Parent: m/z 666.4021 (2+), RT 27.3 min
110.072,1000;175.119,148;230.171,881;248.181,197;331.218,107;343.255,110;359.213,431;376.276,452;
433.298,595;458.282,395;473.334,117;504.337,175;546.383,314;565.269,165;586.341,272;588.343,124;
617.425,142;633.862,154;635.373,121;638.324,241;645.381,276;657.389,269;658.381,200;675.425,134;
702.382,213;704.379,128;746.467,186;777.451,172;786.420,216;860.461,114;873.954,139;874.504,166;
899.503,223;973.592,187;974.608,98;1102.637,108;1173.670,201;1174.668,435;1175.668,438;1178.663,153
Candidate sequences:
- (+229.16)-EVQAEIGK(+229.16)	99%
Mods: a TMT 6/10/11-plex tag on the N-terminus and a TMT 6/10/11-plex tag on K8
Theoretical neutral mass: 1330.7862 Da
Precursor mass error: +2.6 ppm
Backbone bonds with an ion: 7 of 7
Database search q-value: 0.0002
Source protein: E3 ubiquitin-protein ligase BRE1B (Rnf40, Q8CJB9)
Measured neutral mass: 1330.790 Da
Peak identities:
110.072,1000 <?>;175.119,148 <?>;230.171,881 <tag ion>;248.181,197 <?>;331.218,107 <a1+>;343.255,110 <?>;359.213,431 <b1+>;376.276,452 <y1+>;
433.298,595 <y2+>;458.282,395 <b2+>;473.334,117 <?>;504.337,175 <?>;546.383,314 <y3+>;565.269,165 <?>;586.341,272 <b3+>;588.343,124 <?>;
617.425,142 <?>;633.862,154 <?>;635.373,121 <?>;638.324,241 <?>;645.381,276 <?>;657.389,269 <?>;658.381,200 <?>;675.425,134 <y4+>;
702.382,213 <?>;704.379,128 <?>;746.467,186 <y5+>;777.451,172 <?>;786.420,216 <b5+>;860.461,114 <?>;873.954,139 <?>;874.504,166 <?>;
899.503,223 <b6+>;973.592,187 <y7+>;974.608,98 <?>;1102.637,108 <?>;1173.670,201 <?>;1174.668,435 <?>;1175.668,438 <?>;1178.663,153 <?>

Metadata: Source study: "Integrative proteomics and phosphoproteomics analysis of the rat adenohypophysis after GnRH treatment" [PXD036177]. The sample derives from Rattus norvegicus. Recorded for this sample: material: adenohypophysis; multiplexed conditions: negative control and GnRH (gonadorelin) treated. Digested with trypsin. Which instrument and fragmentation? Q Exactive HF and HCD.